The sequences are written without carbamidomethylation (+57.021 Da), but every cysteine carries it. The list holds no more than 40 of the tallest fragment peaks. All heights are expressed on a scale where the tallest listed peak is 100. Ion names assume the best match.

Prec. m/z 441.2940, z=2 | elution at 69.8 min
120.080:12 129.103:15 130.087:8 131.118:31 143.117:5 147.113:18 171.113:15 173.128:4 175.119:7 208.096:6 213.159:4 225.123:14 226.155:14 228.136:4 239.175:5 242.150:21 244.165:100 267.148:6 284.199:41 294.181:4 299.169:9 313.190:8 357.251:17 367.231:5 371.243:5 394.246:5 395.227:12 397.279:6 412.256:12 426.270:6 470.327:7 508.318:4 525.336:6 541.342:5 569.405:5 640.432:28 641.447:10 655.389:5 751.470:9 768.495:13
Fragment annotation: 147.11 -> y1, 244.17 -> y2, 569.41 -> y5, 640.43 -> y6, 242.15 -> b2, 313.19 -> b3, 426.27 -> b4, 129.10 -> y1-H2O, 130.09 -> y1-NH3, 226.16 -> y2-H2O, 225.12 -> b2-NH3, 213.16 -> LV internal, 397.28 -> AILV internal
Best hit: QLAILVPK
Match confidence: moderate, 75%
Not ruled out: LQAILVPK - very weak, 20%
Precursor neutral mass: 880.573 Da

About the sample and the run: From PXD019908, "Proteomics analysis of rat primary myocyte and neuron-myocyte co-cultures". Sample origin: Rattus norvegicus. Sample details: material: neonatal cardiomyocyte and sympathetic neuron co-culture cells; treatment: co-culture with sympathetic stellate neurons. The protease used was trypsin. Run on Q Exactive.